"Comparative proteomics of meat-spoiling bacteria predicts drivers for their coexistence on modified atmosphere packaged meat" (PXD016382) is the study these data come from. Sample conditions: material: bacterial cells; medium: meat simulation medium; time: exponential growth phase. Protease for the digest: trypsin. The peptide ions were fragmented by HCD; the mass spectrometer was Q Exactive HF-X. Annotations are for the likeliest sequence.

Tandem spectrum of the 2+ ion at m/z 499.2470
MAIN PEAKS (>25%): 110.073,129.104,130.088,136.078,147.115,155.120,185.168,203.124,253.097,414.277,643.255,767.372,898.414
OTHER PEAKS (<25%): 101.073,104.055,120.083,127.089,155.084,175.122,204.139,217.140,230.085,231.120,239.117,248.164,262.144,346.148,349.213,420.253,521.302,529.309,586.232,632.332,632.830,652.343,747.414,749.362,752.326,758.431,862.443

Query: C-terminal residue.
K = lysine.

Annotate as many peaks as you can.
y1 +K (147.115); y2 +T (248.164); y3 +T (349.213); y4 +A (420.253); y5 +T (521.302); y6 +M (652.343); y7 +D (767.372); y8 +M (898.414); b2 +VM (231.120); b3 +D (346.148); y1-H2O (129.104); y1-NH3 (130.088); y7-H2O (749.362); a2 (203.124); immonium M (104.055)

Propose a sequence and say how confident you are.
VMDMTATTK
Assignment confidence: 0.99

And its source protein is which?
PTS fructose transporter subunit IIC (CNY62_08395, A0A291BZ62, Brochothrix thermosphacta), residues 13 to 21; it is shared, with other genes numbering 1.

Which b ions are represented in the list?
b2 and b3.

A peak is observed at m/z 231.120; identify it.
The peak at m/z 231.120 is b2: the first 2 residues (VM), charge 1+.

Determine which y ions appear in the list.
y1, y2, y3, y4, y5, y6, y7 and y8.